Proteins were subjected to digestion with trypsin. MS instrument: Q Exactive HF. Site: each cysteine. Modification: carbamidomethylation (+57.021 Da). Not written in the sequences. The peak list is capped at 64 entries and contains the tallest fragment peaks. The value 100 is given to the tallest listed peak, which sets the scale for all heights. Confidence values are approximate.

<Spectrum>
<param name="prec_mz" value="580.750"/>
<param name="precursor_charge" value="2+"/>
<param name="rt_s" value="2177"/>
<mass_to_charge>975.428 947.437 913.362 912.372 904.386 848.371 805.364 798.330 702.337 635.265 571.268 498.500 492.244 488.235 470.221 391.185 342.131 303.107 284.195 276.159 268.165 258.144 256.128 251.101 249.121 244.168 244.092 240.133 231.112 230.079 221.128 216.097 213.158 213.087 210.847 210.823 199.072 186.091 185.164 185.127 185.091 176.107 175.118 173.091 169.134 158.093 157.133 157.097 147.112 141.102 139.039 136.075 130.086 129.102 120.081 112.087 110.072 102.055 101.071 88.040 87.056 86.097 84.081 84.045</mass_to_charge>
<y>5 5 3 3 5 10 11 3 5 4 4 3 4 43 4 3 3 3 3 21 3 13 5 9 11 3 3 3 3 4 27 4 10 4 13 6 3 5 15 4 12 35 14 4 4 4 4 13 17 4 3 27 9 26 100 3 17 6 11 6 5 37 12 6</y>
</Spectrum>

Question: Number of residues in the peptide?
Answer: It contains 9 residues.

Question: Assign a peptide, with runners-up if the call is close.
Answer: {"FTNYM[Oxidation]PDEK": "99%"}

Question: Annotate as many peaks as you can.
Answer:
84.045: imm E-H2O
84.081: imm K-NH3
87.056: imm N
88.040: imm D
102.055: imm E
120.081: imm F
129.102: y1-H2O+
130.086: y1-NH3+
136.075: imm Y
147.112: y1+
185.091: int. PD-CO
213.087: int. PD
216.097: int. TN
221.128: a2+
231.112: b2-H2O+
249.121: b2+
258.144: y2-H2O+
276.159: y2+
342.131: int. PDE
391.185: y3+
470.221: y4-H2O+
488.235: y4+
571.268: y5-CH4SO+
635.265: y5+
798.330: y6+
848.371: y7-CH4SO+
912.372: y7+
913.362: y7+ isotope

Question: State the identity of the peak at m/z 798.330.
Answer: The peak at m/z 798.330 comes from y6+, that is, the last 6 residues (YMPDEK), charge 1+.

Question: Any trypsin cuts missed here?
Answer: None present.

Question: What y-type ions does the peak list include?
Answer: y1, y2, y3, y4, y5, y6 and y7.

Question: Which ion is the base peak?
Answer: m/z 120.081 is imm F: the immonium ion of phenylalanine.